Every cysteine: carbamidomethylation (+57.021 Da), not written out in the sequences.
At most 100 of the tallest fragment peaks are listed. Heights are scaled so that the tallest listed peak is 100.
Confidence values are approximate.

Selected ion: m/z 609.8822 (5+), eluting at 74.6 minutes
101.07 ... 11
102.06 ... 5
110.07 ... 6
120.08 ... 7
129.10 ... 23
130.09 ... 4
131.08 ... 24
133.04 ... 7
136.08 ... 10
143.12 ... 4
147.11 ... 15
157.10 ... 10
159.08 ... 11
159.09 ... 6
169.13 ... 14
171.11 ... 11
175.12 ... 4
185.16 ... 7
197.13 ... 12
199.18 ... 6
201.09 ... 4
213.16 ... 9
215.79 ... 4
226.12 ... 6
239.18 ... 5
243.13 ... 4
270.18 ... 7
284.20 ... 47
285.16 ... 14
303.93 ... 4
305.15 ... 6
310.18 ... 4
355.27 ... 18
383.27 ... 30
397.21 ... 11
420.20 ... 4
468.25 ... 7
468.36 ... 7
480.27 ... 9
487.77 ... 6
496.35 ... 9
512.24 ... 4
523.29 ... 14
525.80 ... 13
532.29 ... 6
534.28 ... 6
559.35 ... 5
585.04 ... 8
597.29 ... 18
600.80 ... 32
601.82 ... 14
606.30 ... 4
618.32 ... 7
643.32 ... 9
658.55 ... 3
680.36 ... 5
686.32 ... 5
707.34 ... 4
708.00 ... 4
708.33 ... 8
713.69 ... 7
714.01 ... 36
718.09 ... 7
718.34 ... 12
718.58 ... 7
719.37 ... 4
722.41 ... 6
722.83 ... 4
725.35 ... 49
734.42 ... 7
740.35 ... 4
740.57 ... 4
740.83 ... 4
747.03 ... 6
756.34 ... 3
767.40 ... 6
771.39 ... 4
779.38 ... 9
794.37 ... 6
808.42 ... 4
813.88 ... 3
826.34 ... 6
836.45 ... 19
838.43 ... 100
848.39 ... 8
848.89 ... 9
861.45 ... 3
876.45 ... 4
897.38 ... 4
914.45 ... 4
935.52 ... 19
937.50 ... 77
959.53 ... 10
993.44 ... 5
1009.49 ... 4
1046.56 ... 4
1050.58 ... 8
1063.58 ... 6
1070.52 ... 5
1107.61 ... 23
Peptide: SAEQHLISMCEDHDRILLAGCPSYDK
Estimated probability: 0.90
Not ruled out: none found
PTMs: only the fixed ones | Chemical formula: C127H201N37O44S3 | Precursor mass error: -1.4 ppm | Bonds covered: 7 of 25 | Protein: Bifunctional UDP-N-acetylglucosamine 2-epimerase/N-acetylmannosamine kinase (Gne, Q91WG8)
Marked peaks:
  147.11 y1
  512.24 y4
  305.15 y5++
  826.34 y7
  897.38 y8
  756.34 y19+++
  159.08 b2
  129.10 y1-H2O
  130.09 y1-NH3
  993.44 y9-NH3
  131.08 a2
  101.07 immonium Q
  102.06 immonium E
  110.07 immonium H
  133.04 immonium C(cam)
  136.08 immonium Y
Probable second peptide in the scan: LGIVLQEASYK/2 at m/z 610.85, with b2 171.11, b3 284.20, y2 310.18, b4 383.27, y3 397.21, y4 468.25, b5 496.35, y5 597.29, y6 725.35, y7 838.43, y8 937.50, y9 1050.58, y10 1107.61

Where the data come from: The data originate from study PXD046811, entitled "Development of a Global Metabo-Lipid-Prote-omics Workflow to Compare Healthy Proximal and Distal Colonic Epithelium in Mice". Sample: Mus musculus. Proximal and distal colonic epithelium of healthy wild-type mice were compared using a combined metabolomics, lipidomics and proteomics workflow. Each colon region was sampled from four mice in three biopsies each. The proteomics data are label-free. Conditions of this sample: genotype: wild type; health: healthy. Enzyme used for proteolysis: trypsin. Precursors were fragmented using HCD; instrument: Q Exactive HF-X.